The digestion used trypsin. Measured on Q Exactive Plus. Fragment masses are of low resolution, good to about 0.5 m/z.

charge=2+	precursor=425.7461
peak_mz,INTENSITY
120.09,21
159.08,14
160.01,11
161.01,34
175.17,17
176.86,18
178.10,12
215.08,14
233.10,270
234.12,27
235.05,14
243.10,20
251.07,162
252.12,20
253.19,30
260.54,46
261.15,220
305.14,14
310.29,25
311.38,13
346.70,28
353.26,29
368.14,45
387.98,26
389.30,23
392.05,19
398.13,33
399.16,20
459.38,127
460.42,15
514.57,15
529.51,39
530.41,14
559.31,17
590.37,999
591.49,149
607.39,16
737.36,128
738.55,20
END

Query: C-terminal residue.
K, lysine.

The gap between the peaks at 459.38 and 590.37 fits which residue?
The distance between the peaks is 130.99, which fits the residue mass of methionine (M), 131.04.

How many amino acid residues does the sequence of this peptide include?
Residues: 7.

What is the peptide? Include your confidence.
IFMAQIK
Confidence in the match: secure, 99%

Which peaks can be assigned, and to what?
F immonium	120.09
a2	233.10
b2	261.15
y4	459.38
y4 isotope	460.42
y5	590.37
y5 isotope	591.49
y6	737.36
y6 isotope	738.55

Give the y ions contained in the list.
y4, y5 and y6.

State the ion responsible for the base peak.
m/z 590.37 is assigned as y5, that is, the last 5 residues (MAQIK), charge 1+.